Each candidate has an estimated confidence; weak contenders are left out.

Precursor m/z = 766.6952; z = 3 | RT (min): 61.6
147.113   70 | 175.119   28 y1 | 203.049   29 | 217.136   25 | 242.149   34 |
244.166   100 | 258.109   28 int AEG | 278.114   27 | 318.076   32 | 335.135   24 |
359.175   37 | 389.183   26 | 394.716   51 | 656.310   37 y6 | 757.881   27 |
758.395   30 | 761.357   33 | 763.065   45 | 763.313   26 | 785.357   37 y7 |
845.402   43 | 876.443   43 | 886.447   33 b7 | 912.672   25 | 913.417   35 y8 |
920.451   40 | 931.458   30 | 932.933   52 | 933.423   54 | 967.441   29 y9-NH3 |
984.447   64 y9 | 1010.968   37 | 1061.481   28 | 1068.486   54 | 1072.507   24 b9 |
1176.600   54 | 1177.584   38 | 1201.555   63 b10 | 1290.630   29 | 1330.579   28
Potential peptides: {"RWELTAEGEEIAQEGSHEAR": "fairly high, 90%"}
Modifications: none; Calculated mass: 2297.0673 Da; Precursor mass error: -1.5 ppm; Intensity explained: 24%; Bonds covered: 8 of 19; Taxon: Bos taurus; Neutral mass: 2297.064 Da; Stretches of unproven order: R1-E7, G8-E9, G15-A19

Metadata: In terms of species, the sample is from Bos taurus. Proteins were subjected to digestion with trypsin. Mass spectrometer Q Exactive, fragmentation HCD.